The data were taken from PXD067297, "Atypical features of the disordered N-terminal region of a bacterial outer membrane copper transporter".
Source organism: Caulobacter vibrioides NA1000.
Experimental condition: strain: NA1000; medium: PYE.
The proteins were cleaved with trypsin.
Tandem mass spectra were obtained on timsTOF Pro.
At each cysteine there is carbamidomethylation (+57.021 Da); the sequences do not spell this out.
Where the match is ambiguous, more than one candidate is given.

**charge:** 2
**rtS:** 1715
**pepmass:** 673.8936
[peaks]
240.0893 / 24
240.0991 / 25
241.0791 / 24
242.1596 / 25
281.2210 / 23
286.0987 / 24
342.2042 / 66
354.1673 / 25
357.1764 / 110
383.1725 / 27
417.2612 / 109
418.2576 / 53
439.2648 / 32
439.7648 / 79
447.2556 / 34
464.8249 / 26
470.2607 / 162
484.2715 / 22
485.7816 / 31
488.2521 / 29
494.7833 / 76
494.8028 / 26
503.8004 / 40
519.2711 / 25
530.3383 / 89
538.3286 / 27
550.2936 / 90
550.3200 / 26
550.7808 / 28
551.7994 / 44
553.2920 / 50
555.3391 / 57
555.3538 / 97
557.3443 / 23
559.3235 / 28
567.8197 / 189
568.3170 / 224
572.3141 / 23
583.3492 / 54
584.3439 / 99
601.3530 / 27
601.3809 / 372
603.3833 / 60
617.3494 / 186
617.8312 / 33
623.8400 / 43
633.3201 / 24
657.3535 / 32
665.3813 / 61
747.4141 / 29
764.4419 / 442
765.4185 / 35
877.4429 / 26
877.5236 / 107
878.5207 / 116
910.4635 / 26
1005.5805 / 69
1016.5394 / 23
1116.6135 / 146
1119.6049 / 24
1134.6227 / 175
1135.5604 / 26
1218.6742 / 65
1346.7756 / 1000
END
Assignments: 417.2612 (y3), 530.3383 (y4), 601.3809 (y5), 764.4419 (y6), 877.5236 (y7), 439.2648 (y7^2+), 1005.5805 (y8), 1134.6227 (y9), 567.8197 (y9^2+), 617.3494 (y10^2+), 342.2042 (b3), 470.2607 (b4), 583.3492 (b5), 584.3439 (y5-NH3), 747.4141 (y6-NH3), 494.7833 (y8-NH3^2+), 1116.6135 (y9-H2O), 555.3538 (a5), 665.3813 (parent-NH3^2+), 1346.7756 (parent), 357.1764 (int(VEQ)), 568.3170 (y9^2+ 13C), 878.5207 (y7 13C)
Top hit: LVEQLYAINKR
P(correct): 99%
Chemical formula: C61H103N17O17
Theoretical neutral mass: 1345.7718 Da
Mass error: +0.6 ppm
Protein match: RNA polymerase sigma factor RpoD (rpoD, P52324)
Protein positions: 309-319
Organism: Caulobacter vibrioides
Residues whose order the peaks leave open: N9-R11